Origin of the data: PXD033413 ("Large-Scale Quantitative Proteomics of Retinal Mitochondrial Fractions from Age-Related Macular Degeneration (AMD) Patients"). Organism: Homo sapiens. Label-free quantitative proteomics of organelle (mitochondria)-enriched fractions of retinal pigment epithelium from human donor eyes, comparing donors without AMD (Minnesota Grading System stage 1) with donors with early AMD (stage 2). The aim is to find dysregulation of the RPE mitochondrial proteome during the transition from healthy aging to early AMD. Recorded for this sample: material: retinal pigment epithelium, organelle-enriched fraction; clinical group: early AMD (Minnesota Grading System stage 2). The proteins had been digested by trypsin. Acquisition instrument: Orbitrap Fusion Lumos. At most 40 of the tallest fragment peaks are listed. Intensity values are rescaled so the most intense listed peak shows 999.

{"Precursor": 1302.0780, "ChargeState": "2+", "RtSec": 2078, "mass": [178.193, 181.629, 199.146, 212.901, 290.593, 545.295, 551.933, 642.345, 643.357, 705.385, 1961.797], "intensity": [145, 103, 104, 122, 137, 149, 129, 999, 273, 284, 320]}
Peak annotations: {"545.295": "y5", "642.345": "y6", "1961.797": "b18"}
Putative peptide: NSGQNLEEDMGQSEQKADPPATEK
Assignment confidence: 60%
Alternative assignments: another sequence or form 40%
Neutral mass: 2602.141 Da